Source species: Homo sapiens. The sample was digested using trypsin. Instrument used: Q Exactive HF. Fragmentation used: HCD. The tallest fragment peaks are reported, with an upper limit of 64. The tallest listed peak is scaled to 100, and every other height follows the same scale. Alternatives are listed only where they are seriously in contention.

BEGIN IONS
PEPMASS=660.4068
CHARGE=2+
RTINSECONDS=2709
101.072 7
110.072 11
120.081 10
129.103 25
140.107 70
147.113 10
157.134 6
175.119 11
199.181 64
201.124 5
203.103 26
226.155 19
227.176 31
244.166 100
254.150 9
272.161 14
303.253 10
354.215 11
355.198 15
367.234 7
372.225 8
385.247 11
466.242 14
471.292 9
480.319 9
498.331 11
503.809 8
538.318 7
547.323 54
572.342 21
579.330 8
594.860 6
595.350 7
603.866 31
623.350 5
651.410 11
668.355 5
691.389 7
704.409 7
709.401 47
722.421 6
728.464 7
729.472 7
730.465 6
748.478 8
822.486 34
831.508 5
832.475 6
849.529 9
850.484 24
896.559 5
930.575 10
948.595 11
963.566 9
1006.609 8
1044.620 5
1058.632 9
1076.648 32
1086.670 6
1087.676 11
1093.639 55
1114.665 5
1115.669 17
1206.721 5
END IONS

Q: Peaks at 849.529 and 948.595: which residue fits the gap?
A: Spacing 99.066 -> valine (V), residue mass 99.068.

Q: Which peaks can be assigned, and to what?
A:
  244.17 y2
  199.18 a2
  1093.64 y9
  547.32 y9++
  709.40 y6
  822.49 y7
  1076.65 b9
  227.18 b2
  603.87 y10++
  129.10 y1-H2O
  572.34 y5
  226.16 y2-H2O
  466.24 int(HTVQ)
  272.16 int(SK(+56.03))
  354.22 y3-H2O
  498.33 b4
  385.25 int(LSK(+56.03))
  110.07 imm H
  948.60 b8
  930.58 b8-H2O
  147.11 y1
  471.29 y4
  849.53 b7
  254.15 int(SK(+56.03)-H2O)
  480.32 b4-H2O
  1058.63 b9-H2O
  748.48 b6
  503.81 y8++
  1006.61 y8
  372.23 y3
  367.23 int(LSK(+56.03)-H2O)
  101.07 imm Q
  691.39 y6-H2O
  538.32 y9-H2O++
  595.35 y10-NH3++
  594.86 y10-H2O++
  730.47 b6-H2O
  201.12 int(LS)
  1206.72 y10
  831.51 b7-H2O

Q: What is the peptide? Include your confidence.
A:
1. ILSK(+56.03)LHTVQPK 0.90

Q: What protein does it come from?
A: Putative PIP5K1A and PSMD4-like protein (PIPSL, A2A3N6), residues 556 to 566 (shared; other genes: 1).

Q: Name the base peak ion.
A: Identity of m/z 244.166: y2 - the last 2 residues (PK), charge 1+.

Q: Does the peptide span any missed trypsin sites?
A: No.